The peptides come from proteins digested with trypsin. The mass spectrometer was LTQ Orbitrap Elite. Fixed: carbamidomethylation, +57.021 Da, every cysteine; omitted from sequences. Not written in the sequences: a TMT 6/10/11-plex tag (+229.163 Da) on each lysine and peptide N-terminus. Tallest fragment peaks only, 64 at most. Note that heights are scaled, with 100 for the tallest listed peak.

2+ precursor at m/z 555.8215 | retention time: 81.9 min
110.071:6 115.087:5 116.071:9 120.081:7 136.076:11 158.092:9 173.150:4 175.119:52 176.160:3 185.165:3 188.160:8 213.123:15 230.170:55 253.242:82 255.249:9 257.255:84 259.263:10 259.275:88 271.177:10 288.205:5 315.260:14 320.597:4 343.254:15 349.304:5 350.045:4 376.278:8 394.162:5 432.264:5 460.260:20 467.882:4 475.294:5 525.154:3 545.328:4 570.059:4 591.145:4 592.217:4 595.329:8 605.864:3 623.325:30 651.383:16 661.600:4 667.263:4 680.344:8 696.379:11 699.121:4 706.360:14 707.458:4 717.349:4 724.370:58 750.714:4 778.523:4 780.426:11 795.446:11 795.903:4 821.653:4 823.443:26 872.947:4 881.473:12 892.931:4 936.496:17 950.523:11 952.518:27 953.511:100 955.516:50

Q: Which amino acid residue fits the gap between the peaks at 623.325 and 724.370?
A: The interval measures 101.045 and matches threonine (T), residue mass 101.048.

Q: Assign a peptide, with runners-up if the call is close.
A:
1. TEYTVLR [very strong, 99%]

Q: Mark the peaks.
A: 724.370 [b4] | 230.170 [whole tag] | 175.119 [y1] | 623.325 [b3] | 823.443 [b5] | 460.260 [b2] | 651.383 [y5] | 706.360 [b4-18] | 136.076 [Y immonium] | 696.379 [a4] | 795.446 [a5] | 780.426 [y6] | 271.177 [y2-17] | 158.092 [y1-17] | 595.329 [a3] | 432.264 [a2] | 288.205 [y2] | 394.162 [internal EYT]